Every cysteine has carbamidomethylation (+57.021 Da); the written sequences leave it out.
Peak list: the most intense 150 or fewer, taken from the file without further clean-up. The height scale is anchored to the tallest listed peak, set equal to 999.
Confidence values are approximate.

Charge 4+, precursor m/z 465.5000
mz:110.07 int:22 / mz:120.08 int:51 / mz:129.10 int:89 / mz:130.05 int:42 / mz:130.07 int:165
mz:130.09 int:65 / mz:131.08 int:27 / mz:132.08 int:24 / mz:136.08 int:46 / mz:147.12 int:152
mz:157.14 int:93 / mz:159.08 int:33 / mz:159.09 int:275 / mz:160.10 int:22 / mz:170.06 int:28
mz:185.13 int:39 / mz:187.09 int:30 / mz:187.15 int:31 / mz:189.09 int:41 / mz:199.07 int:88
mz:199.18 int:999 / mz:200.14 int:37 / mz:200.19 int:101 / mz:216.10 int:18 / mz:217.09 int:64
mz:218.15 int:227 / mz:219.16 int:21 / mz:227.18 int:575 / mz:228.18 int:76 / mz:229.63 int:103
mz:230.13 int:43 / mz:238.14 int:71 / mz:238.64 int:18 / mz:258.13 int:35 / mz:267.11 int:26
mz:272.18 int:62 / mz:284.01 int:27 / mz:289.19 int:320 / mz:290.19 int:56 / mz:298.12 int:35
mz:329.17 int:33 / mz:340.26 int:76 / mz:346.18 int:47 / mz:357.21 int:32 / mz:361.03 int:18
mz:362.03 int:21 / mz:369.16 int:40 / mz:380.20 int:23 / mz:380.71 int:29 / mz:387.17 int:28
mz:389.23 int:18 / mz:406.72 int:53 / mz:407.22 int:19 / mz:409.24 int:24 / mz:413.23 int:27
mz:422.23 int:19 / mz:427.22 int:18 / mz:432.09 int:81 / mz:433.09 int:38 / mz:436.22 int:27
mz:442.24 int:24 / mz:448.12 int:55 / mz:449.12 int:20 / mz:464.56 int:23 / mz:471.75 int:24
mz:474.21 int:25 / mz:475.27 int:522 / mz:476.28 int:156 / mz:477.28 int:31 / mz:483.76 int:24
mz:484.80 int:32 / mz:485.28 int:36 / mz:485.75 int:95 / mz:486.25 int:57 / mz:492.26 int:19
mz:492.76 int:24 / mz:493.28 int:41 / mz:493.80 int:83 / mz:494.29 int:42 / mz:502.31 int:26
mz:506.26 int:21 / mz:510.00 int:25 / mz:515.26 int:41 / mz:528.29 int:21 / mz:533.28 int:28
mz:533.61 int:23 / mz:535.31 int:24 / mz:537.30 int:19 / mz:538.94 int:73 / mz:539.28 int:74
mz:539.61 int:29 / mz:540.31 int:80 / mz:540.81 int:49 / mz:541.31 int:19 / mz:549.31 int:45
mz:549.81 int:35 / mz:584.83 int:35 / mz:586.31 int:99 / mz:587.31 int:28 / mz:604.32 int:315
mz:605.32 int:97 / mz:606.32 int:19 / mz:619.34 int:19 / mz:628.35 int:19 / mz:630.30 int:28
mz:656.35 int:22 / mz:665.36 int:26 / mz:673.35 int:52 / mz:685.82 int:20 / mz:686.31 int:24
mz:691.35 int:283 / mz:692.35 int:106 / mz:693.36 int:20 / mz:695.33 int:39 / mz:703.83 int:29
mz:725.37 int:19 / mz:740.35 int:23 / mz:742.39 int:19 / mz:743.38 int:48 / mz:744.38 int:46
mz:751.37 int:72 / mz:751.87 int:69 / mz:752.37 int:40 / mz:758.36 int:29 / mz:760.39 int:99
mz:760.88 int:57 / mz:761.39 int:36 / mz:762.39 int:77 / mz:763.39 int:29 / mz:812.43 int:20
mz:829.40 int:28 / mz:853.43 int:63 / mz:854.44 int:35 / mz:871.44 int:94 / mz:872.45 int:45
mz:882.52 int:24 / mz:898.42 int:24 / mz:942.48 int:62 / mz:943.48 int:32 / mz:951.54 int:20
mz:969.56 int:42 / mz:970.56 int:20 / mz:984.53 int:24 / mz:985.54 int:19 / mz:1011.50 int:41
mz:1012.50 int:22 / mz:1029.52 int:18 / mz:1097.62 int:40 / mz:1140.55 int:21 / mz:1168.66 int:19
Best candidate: LIILEHYSQASEWAAK
Posterior probability: 99%
Modified residues: none
Cleavages seen: 13 of 15
Protein match: Glucosamine-6-phosphate deaminase 1 (GNPDA1, P46926)
Location: 3-18
Organism: Homo sapiens
Neutral mass: 1857.971 Da
Peak assignments:
m/z 110.07: immonium H
m/z 129.10: y1-H2O
m/z 130.09: y1-NH3
m/z 131.08: int(AS-CO)
m/z 136.08: immonium Y
m/z 147.12: y1
m/z 159.08: int(AS)
m/z 159.09: immonium W
m/z 160.10: immonium W iso1
m/z 189.09: int(SE-CO)
m/z 199.07: int(SE-H2O)
m/z 199.18: a2
m/z 200.14: y2-H2O
m/z 200.19: a2 iso1
m/z 216.10: int(SQ)
m/z 217.09: int(SE)
m/z 218.15: y2
m/z 219.16: y2 iso1
m/z 227.18: b2
m/z 228.18: b2 iso1
m/z 229.63: y4-NH3 2+
m/z 230.13: y4-NH3 2+ iso1
m/z 238.14: y4 2+
m/z 238.64: y4 2+ iso1
m/z 258.13: int(WA)
m/z 267.11: int(EH)
m/z 289.19: y3
m/z 290.19: y3 iso1
m/z 329.17: int(WAA)
m/z 340.26: b3
m/z 346.18: y6 2+
m/z 369.16: int(EWA-H2O)
m/z 380.20: int(LEH)
m/z 387.17: int(EWA)
m/z 474.21: int(ASEW)
m/z 475.27: y4
m/z 476.28: y4 iso1
m/z 477.28: y4 iso2
m/z 485.28: b8 2+
m/z 540.31: b9-H2O 2+
m/z 540.81: b9-H2O 2+ iso1
m/z 541.31: b9-H2O 2+ iso2
m/z 549.31: b9 2+
m/z 549.81: b9 2+ iso1
m/z 584.83: b10 2+
m/z 586.31: y5-H2O
m/z 587.31: y5-H2O iso1
m/z 604.32: y5
m/z 605.32: y5 iso1
m/z 606.32: y5 iso2
m/z 619.34: b11-H2O 2+
m/z 628.35: b11 2+
m/z 630.30: y11-H2O 2+
m/z 673.35: y6-H2O
m/z 691.35: y6
m/z 692.35: y6 iso1
m/z 693.36: y6 iso2
m/z 703.83: y12 2+
m/z 751.37: y13-H2O 2+
m/z 751.87: y13-H2O 2+ iso1
m/z 752.37: y13-H2O 2+ iso2
m/z 762.39: y7
m/z 763.39: y7 iso1
m/z 812.43: b14-H2O 2+
m/z 882.52: b7
m/z 951.54: b8-H2O
m/z 969.56: b8
m/z 1097.62: b9
m/z 1140.55: y10
m/z 1168.66: b10

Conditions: The sample derives from Homo sapiens. Proteins were proteolysed with trypsin. The fragments were produced by HCD.